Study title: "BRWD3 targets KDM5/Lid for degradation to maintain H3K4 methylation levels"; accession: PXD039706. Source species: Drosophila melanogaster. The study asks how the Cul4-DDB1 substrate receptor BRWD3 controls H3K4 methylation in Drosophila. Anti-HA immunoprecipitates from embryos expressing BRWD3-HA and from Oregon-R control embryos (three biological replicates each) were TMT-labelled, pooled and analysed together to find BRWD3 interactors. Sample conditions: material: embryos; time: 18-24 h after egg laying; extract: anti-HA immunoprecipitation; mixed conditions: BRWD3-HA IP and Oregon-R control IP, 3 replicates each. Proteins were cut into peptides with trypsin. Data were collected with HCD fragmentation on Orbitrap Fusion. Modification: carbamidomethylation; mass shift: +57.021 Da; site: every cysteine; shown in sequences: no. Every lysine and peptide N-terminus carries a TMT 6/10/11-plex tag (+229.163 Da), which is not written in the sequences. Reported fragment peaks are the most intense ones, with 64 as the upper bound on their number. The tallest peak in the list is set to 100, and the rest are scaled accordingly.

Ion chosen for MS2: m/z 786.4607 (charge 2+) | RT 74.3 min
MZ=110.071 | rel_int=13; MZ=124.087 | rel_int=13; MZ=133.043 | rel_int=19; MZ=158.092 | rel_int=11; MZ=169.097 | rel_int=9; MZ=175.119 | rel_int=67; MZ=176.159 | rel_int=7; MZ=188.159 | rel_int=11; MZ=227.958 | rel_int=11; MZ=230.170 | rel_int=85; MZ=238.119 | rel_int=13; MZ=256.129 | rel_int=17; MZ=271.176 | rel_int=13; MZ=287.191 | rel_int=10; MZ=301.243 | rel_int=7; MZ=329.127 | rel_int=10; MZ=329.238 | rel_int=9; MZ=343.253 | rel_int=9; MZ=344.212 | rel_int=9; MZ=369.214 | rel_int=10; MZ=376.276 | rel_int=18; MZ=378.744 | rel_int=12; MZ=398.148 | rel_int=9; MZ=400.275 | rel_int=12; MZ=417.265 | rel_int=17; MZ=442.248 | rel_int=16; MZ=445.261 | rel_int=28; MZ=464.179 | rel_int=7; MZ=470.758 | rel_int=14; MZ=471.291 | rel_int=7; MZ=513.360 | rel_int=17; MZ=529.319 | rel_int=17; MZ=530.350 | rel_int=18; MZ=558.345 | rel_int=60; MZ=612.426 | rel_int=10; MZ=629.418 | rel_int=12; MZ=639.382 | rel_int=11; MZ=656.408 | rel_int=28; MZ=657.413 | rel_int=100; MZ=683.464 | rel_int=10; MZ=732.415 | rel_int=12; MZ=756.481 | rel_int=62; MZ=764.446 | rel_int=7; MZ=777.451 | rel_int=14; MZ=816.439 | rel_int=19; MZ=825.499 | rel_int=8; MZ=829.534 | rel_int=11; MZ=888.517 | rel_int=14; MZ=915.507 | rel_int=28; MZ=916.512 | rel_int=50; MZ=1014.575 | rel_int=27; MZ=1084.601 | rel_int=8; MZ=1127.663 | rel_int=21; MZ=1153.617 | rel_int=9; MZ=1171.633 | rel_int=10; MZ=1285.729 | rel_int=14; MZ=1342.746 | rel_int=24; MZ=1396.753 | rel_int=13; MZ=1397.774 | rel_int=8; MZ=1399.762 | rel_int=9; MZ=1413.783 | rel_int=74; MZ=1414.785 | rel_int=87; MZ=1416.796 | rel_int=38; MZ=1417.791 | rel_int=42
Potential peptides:
1) GGTLVVCPASLLR - firm
Molecular formula: C66[13C]4H123N18[15N]O19S
Calculated monoisotopic mass: 1570.9068 Da
Precursor error: +0.0 ppm
Backbone bonds with an ion: 10 of 12
Observed mass: 1570.907 Da
Residues the ladder does not order: P8-A9
Assignments: 133.043 (immonium C(cam)), 158.092 (y1-NH3+), 169.097 (internal-PA), 175.119 (y1+), 230.170 (tag ion), 238.119 (internal-PAS-H2O), 256.129 (internal-PAS), 271.176 (y2-NH3+), 287.191 (b1+), 329.127 (internal-CPA), 344.212 (b2+), 369.214 (internal-PASL), 417.265 (a3+), 445.261 (b3+), 471.291 (y4-NH3+), 530.350 (a4+), 558.345 (b4+), 629.418 (a5+), 639.382 (y6-NH3+), 656.408 (y6+), 657.413 (b5+), 756.481 (b6+), 777.451 (precursor-H2O++), 816.439 (y7+), 888.517 (a7+), 915.507 (y8+), 916.512 (b7+), 1014.575 (y9+), 1084.601 (b9+), 1127.663 (y10+), 1153.617 (b10-H2O+), 1171.633 (b10+), 1285.729 (y12+)